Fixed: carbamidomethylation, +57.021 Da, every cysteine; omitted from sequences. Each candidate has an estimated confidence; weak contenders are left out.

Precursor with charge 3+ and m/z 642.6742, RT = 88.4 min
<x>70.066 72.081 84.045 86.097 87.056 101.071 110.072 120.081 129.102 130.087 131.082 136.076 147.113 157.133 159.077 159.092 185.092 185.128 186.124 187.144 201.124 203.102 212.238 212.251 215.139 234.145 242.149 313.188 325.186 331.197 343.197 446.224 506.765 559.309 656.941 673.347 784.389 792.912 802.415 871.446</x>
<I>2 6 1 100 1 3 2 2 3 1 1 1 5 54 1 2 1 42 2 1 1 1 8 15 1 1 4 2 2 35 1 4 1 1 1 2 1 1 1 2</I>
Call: LAGTTNFGHIIQNLDPSK (confidence 99%)
Theoretical neutral mass: 1925.0007 Da
Matched intensity: 87%
Bond coverage: 10 of 17
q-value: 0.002
Taxon: Cryptococcus neoformans
Residues the ladder does not order: L1-A2, T5-I10, I11-Q12
Interpreted peaks:
86.097: Imm-L/I
157.133: a2
185.128: b2
331.197: y3
147.113: y1
242.149: b3
446.224: y4
129.102: y1-H2O
101.071: Imm-Q
70.066: Imm-P
673.347: y6
120.081: Imm-F
313.188: y3-H2O
110.072: Imm-H
325.186: b4-H2O
871.446: y16^2
130.087: y1-NH3
131.082: int. GT-CO
559.309: y5
159.077: int. GT
87.056: Imm-N
343.197: b4
234.145: y2
506.765: b10^2
784.389: y7-NH3
203.102: int. TT
84.045: Imm-Q-NH3
185.092: int. PS

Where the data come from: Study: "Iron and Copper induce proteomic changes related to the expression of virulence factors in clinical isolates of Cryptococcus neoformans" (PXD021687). Organism(s): Cryptococcus neoformans VNI. Conditions of this sample: strain: clinical isolate 2807 (VNI); material: cytoplasmic protein extract of yeast cells; medium: minimal medium. Digestion protease: trypsin. Recorded on Q Exactive HF.